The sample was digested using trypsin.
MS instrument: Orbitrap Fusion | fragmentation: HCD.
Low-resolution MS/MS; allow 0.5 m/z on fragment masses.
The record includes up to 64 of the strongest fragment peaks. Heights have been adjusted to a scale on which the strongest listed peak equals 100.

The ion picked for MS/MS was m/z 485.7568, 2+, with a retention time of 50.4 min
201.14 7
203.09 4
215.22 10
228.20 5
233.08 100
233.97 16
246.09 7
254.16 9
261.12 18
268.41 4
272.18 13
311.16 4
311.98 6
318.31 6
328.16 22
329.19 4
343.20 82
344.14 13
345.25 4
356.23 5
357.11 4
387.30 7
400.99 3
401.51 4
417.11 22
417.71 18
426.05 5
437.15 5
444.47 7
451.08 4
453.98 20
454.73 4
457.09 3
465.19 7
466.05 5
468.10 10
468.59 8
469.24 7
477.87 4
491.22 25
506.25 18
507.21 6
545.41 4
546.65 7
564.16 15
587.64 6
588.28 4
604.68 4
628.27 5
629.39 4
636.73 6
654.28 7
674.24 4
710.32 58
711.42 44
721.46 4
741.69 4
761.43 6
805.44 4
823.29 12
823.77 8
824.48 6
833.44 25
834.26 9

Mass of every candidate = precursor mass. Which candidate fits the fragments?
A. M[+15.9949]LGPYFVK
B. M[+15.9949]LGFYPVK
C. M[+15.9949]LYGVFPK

Pick B, M[+15.9949]LGFYPVK. b and y ions that find a matching peak: 6 for A, 10 for B and 5 for C.

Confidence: almost certain, 99%
Peaks accounted for: 228.20 y2-H2O, 233.08 a2, 246.09 y2, 261.12 b2, 343.20 y3, 437.15 a4, 465.19 b4, 506.25 y4, 507.21 y4 iso1, 628.27 b5, 710.32 y6, 805.44 y7-H2O, 823.29 y7